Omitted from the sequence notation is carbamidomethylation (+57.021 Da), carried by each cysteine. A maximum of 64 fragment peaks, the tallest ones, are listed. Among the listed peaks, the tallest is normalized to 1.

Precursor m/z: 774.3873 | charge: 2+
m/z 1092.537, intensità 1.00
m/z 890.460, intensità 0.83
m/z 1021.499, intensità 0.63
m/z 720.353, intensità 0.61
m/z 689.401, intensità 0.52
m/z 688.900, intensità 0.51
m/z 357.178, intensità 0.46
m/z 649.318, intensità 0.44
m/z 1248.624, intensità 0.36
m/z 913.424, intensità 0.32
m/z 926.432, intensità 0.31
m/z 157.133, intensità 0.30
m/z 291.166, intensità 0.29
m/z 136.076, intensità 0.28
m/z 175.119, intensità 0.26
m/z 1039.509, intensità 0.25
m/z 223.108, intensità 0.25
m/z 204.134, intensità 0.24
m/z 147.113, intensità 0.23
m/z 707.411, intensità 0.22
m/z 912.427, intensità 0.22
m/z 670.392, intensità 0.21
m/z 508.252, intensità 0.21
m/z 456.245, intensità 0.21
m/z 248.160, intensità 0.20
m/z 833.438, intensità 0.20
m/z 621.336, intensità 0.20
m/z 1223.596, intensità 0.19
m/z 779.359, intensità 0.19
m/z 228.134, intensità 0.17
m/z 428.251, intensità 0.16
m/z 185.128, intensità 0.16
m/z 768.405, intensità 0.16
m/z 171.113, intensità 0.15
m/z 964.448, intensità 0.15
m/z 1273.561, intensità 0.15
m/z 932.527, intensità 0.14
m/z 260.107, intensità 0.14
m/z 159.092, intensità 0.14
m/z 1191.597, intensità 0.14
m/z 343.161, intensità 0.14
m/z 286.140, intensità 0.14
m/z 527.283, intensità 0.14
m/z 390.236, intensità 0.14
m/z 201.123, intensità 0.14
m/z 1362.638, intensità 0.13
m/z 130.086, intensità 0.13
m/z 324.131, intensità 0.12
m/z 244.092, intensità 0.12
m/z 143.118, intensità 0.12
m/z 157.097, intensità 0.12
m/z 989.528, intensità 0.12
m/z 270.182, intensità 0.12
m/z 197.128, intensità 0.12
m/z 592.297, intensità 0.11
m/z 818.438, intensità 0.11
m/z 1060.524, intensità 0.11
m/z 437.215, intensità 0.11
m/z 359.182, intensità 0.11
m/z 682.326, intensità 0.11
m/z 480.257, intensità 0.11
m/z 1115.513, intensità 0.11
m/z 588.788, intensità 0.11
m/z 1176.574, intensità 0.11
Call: no confident match
Neutral mass: 1546.760 Da

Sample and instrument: Origin (species): Homo sapiens. Sample conditions: strain: HEK-293T; material: cells; genotype: Flag empty vector; treatment: anti-Flag immunoprecipitation; time: 48 h after transfection; extract: Flag M2-agarose pull-down, SDS-PAGE. Digest: trypsin. How were the spectra acquired? On Orbitrap Fusion Lumos, using HCD.